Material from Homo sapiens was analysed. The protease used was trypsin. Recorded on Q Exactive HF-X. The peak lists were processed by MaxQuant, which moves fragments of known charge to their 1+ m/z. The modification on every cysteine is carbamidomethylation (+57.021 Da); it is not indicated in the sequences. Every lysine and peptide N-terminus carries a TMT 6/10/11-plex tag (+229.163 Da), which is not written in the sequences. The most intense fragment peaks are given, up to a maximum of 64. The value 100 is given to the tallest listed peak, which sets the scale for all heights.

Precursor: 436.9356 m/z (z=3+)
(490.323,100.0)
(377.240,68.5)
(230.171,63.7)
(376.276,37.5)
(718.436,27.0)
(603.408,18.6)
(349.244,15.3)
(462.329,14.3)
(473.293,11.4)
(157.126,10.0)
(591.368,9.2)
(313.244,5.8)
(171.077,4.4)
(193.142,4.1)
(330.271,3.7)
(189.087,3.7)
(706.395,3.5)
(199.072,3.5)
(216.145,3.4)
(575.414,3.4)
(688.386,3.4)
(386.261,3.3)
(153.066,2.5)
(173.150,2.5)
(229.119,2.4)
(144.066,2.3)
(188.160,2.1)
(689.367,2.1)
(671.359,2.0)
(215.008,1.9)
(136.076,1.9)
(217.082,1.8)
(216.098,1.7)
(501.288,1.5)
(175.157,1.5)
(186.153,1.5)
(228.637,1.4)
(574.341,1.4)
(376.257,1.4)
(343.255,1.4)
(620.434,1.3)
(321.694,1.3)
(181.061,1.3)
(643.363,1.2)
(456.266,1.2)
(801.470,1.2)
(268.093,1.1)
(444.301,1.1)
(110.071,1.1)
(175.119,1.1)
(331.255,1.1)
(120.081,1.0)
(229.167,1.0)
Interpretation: FIIDNTK [0.50]; FLLDTNK [0.25]
Labelled peaks for the first candidate: 376.276 -> y1; 591.368 -> y3; 706.395 -> y4; 377.240 -> b1; 490.323 -> b2; 603.408 -> b3; 718.436 -> b4; 574.341 -> y3-NH3; 688.386 -> y4-H2O; 689.367 -> y4-NH3; 801.470 -> y5-H2O; 349.244 -> a1; 462.329 -> a2; 575.414 -> a3; 216.098 -> int NT; 229.119 -> int ID; 120.081 -> Imm-F; 230.171 -> cleaved tag